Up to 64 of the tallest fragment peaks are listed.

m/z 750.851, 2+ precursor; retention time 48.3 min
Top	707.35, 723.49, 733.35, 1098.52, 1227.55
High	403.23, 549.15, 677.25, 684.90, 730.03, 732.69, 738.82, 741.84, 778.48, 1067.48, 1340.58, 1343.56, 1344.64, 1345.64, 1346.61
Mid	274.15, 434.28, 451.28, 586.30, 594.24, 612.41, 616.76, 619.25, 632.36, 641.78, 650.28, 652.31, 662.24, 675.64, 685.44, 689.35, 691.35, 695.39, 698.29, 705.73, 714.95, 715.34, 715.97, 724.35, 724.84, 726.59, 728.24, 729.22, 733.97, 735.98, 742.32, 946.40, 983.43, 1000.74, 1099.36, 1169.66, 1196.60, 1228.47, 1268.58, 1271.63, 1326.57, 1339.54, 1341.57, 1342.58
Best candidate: [TMTpro]-EC[Carbamidomethyl]EPYDEVR, confident, 99%
Modified residues: a TMTpro tag on the N-terminus and carbamidomethylation on C2; Calculated mass: 1499.6887 Da; Bonds covered: 7 of 8; Residues whose order the peaks leave open: P4-Y5
Identified fragments: 274.15 is y(2); 403.23 is y(3); 434.28 is b(1); 594.24 is b(2); 695.39 is a(3); 723.49 is b(3); 724.35 is b(3) M+1; 741.84 is parent-H2O²⁺; 778.48 is y(6); 983.43 is b(5); 1067.48 is y(8); 1098.52 is b(6); 1099.36 is b(6) M+1; 1227.55 is b(7); 1228.47 is b(7) M+1; 1326.57 is b(8)

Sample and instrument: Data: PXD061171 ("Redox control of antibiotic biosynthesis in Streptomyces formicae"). Sample source (organism): Streptomyces formicae. Experimental condition: material: whole-cell biomass; medium: SFM agar; time: 5 days growth. The proteins had been digested by trypsin. Peptides were fragmented with CID and the spectra were recorded on Orbitrap Eclipse. Fragment m/z values are accurate only to about 0.5.